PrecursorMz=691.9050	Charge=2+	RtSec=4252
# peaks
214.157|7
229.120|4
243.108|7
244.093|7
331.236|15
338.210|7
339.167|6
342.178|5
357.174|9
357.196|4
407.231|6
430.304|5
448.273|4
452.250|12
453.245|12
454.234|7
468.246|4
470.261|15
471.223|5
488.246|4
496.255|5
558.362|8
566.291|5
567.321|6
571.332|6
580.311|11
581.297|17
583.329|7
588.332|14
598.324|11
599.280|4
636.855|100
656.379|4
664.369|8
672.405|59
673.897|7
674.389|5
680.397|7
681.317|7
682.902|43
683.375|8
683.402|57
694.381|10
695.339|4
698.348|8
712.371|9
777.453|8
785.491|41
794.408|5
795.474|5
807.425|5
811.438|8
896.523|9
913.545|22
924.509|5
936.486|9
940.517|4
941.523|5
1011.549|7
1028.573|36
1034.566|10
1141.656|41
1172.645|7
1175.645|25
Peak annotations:
* 331.236 = y3
* 430.304 = y4
* 558.362 = y5
* 672.405 = y6
* 785.491 = y7
* 913.545 = y8
* 1028.573 = y9
* 1141.656 = y10
* 571.332 = y10^2
* 470.261 = b4
* 598.324 = b5
* 896.523 = y8-17
* 1011.549 = y9-17
* 338.210 = b3-17
* 452.250 = b4-18
* 580.311 = b5-18
* 581.297 = b5-17
* 694.381 = b6-17
* 936.486 = b8-17
* 1034.566 = b9-18
* 214.157 = a2
* 682.902 = p-18^2
* 229.120 = LD internal
* 243.108 = NQ internal
* 244.093 = DQ internal
* 342.178 = NQV internal
* 357.174 = LDQ internal
* 471.223 = DQIN internal
* 683.402 = p-18^2 isotope
Ranking: {"QILDQINQVLAK": "99%"}
Chemical formula: C61H107N17O19
Theoretical neutral mass: 1381.7929 Da
Precursor mass error: +1.8 ppm
Bond coverage: 8 of 11
Neutral mass: 1381.795 Da
Order not fixed by the main ion series: Q1-I2, L10-K12

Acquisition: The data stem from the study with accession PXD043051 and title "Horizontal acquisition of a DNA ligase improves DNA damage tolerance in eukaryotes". Sample species: Adineta vaga. Recorded for this sample: material: whole animal soluble protein extract. Protein digestion was performed with trypsin. Note that the instrument was timsTOF Pro.